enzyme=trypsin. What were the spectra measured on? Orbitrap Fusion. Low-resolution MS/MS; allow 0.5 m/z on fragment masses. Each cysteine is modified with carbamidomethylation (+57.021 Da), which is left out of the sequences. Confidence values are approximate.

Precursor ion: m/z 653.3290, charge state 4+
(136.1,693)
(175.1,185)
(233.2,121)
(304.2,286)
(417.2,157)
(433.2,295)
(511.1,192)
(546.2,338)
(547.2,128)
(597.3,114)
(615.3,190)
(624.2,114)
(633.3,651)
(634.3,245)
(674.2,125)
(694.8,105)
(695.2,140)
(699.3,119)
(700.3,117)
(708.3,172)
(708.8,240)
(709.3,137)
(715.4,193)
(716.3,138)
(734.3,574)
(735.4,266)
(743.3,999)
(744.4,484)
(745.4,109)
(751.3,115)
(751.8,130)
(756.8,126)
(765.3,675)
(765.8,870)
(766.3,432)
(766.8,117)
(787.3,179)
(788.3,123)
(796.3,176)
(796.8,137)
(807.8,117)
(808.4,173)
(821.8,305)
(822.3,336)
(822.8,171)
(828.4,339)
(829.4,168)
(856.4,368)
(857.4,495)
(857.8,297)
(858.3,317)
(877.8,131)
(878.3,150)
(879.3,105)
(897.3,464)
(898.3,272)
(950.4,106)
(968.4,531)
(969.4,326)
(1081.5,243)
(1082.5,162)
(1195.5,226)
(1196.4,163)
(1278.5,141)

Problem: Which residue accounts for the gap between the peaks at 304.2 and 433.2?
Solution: A residue mass of 129.0, that of glutamate (E), matches the observed gap of 129.0.

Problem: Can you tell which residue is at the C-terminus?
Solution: Arginine (R).

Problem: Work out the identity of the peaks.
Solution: 136.1 immonium Y, 175.1 y1, 233.2 a2, 304.2 y2, 417.2 b3, 433.2 y3, 546.2 y4, 547.2 y4 iso1, 597.3 b5-18, 615.3 b5, 633.3 y5, 634.3 y5 iso1, 699.3 b12-18(2+), 708.8 b12(2+), 715.4 a6 or y12-18(2+), 734.3 y6, 735.4 y6 iso1, 743.3 b6, 744.4 b6 iso1, 756.8 b13-17(2+) or b13-18(2+), 765.8 b13(2+), 796.3 y14(2+), 822.3 b14(2+), 828.4 a7, 856.4 b7, 857.4 b15(2+), 878.3 y15(2+), 897.3 y7, 898.3 y7 iso1, 950.4 y8-18, 968.4 y8, 969.4 y8 iso1, 1081.5 y9, 1082.5 y9 iso1, 1195.5 y10, 1196.4 y10 iso1, 1278.5 b11

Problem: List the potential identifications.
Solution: IFRPTQIYSGDHNIAYTSLEER [very high, 99%]

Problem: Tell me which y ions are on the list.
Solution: y1, y2, y3, y4, y5, y6, y7, y8, y9, y10, y14 and y15.

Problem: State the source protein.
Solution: Citrate synthase (Tery_1580, Q115G4), residues 359 to 380.

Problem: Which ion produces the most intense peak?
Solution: What appears at m/z 743.3 is b6, namely the first 6 residues (IFRPTQ), charge 1+.